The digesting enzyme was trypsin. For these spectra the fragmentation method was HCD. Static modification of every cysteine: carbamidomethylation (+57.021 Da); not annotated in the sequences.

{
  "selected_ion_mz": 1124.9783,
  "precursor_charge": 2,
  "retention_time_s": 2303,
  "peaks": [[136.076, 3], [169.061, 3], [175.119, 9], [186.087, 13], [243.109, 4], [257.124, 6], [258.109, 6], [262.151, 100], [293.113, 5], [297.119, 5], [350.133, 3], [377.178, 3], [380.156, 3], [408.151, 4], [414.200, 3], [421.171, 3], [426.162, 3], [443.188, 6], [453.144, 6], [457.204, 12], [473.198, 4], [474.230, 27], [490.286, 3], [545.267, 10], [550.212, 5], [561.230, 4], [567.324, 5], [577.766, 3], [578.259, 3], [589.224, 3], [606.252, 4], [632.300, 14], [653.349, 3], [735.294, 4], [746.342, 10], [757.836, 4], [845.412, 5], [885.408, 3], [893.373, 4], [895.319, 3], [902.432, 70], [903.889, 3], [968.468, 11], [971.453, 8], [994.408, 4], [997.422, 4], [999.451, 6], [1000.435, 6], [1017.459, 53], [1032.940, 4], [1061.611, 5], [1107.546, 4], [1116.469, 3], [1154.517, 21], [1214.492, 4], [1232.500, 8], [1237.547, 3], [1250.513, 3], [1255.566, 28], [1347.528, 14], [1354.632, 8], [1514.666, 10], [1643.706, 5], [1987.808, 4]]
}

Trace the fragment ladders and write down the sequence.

The 2+ precursor at m/z 1124.9783 corresponds to a neutral mass of 2247.942 Da.

Beginning at water plus a proton (19.018), read the y ions from the C-terminus:
y1 175.119: +156.101 = R
y2 262.151: +87.032 = S
y3 377.178: +115.027 = D
y4 474.230: +97.052 = P
y5 545.267: +71.037 = A
y6 632.300: +87.033 = S
y7 746.342: +114.042 = N
y8 845.412: +99.070 = V
y9 902.432: +57.020 = G
y10 1017.459: +115.027 = a mass that would fit D
y11 1154.517: +137.058 = H
y12 1255.566: +101.049 = T
y13 1354.632: +99.066 = V
y14 1514.666: +160.034 = C(+57.02)
y15 1643.706: +129.040 = E
From the end of the y ladder to the whole peptide (MH+): 605.24 = an unread stretch

b ions in order from the N-terminus, measured from a proton (1.007):
b2 186.087: +185.080 = a gap consistent with A + N, or G + Q
b3 257.124: +71.037 = A
b ion 443.188: +186.064 = a gap consistent with W, or A + D, or E + G
b ion 606.252: +163.064 = Y
b ion 735.294: +129.042 = E
b ion 895.319: +160.025 = C(+57.02)
b ion 1232.500: +337.181 = an unread stretch
b ion 1347.528: +115.028 = a mass that would fit D
b ion 1987.808: +640.280 = an unread stretch
Gap from the last b ion to MH+ - H2O: 243.13 = a gap consistent with D + K, or R + S

The steps fix <gap 185.080>A<gap 186.064>YECVTH<gap 115.028>GVNSAPDSR, where a mass stands for residues that they leave open.

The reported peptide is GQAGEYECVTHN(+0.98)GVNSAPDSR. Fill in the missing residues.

The gap of 185.080 is GQ, calculated 185.080.
The gap of 186.064 is GE, calculated 186.064.
The gap of 115.028 is N(+0.98), calculated 115.027.
Total: 2247.945 Da calculated, 2247.942 Da from the precursor.

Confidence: confident
Explained peaks: 136.076 = Imm-Y, 169.061 = b2-NH3, 175.119 = y1, 186.087 = b2, 257.124 = b3, 258.109 = internal-AGE, 262.151 = y2, 293.113 = internal-EY, 297.119 = b4-NH3, 350.133 = internal-GEY, 377.178 = y3, 421.171 = internal-AGEY, 426.162 = b5-NH3, 443.188 = b5, 453.144 = internal-YEC, 457.204 = y4-NH3, 474.230 = y4, 545.267 = y5, 577.766 = y11 2+, 578.259 = a6, 589.224 = b6-NH3, 606.252 = b6, 632.300 = y6, 735.294 = b7, 746.342 = y7, 757.836 = y14 2+, 845.412 = y8, 885.408 = y9-NH3, 895.319 = b8, 902.432 = y9, 903.889 = y16 2+, 999.451 = y10-H2O, 1000.435 = y10-NH3, 1017.459 = y10, 1116.469 = precursor-NH3 2+, 1154.517 = y11, 1214.492 = b11-H2O, 1232.500 = b11, 1237.547 = y12-H2O, 1255.566 = y12, 1347.528 = b12, 1354.632 = y13, 1514.666 = y14, 1643.706 = y15, 1987.808 = b19